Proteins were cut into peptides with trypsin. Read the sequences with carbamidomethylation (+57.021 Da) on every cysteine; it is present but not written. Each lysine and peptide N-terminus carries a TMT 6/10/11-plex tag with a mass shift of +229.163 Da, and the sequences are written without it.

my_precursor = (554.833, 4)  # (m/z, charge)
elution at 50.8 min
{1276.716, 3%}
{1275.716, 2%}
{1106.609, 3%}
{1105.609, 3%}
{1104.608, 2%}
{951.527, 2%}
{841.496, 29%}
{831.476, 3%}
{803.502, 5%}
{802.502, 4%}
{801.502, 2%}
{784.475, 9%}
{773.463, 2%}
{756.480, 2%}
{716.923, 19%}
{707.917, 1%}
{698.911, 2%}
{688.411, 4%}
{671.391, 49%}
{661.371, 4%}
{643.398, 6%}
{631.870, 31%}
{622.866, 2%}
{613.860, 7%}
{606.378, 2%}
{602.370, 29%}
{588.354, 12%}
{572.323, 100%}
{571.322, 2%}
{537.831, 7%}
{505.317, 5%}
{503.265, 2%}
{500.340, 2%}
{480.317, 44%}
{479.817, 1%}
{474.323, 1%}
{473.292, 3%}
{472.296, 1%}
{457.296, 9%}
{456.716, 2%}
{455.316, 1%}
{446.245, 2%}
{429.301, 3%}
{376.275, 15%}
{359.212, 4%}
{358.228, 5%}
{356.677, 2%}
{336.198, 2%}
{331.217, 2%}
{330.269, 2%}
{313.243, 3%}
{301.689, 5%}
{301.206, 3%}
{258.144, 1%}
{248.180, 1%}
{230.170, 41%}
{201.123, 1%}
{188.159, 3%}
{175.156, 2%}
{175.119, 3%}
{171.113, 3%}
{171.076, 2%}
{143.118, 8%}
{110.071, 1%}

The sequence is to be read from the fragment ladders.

Precursor at m/z 554.833 and 4+, hence neutral mass 2215.303 Da.

y ladder, read from the C-terminal end, beginning with water plus a proton (19.018):
y1 376.275: +357.257 = K(+229.16)
y2 505.317: +129.042 = E
y3 602.370: +97.053 = P
From: last y ion; to: whole peptide (MH+); difference: 1613.94 = a gap of unknown composition

With a proton (1.007) as the starting point, the b ladder from the N-terminus reads:
b1 301.206: +300.199 = A with the terminal +229.16
b2 358.228: +57.022 = G
b3 457.296: +99.068 = V
b4 572.323: +115.027 = D
b5 671.391: +99.068 = V
b6 784.475: +113.084 = L/I
b7 841.496: +57.021 = G

From b 841.496, y 602.370 and the neutral mass: 773.45 = a gap of unknown composition

Result: AGVDVLG{773.45}PEK, incomplete where a mass is shown. L stands for leucine or isoleucine, which have the same mass.

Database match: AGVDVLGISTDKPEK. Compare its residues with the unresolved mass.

ISTDK[+229.1629] accounts for the 773.45 gap (calc. 773.449).
The whole peptide comes to 2215.303 Da, against 2215.303 measured.

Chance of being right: 99%
Ions assigned: 376.28 [y1], 505.32 [y2], 602.37 [y3], 301.69 [y3^2+], 480.32 [y4^2+], 537.83 [y5^2+], 588.35 [y6^2+], 631.87 [y7^2+], 688.41 [y8^2+], 716.92 [y9^2+], 773.46 [y10^2+], 301.21 [b1], 358.23 [b2], 457.30 [b3], 572.32 [b4], 671.39 [b5], 784.48 [b6], 841.50 [b7], 622.87 [y7-H2O^2+], 707.92 [y9-H2O^2+], 429.30 [a3], 643.40 [a5], 756.48 [a6], 143.12 [internal LG-CO], 171.11 [internal LG], 201.12 [internal IS], 258.14 [internal GIS], 455.32 [internal KP], 473.29 [internal DK], 661.37 [internal STDK], 230.17 [tag ion]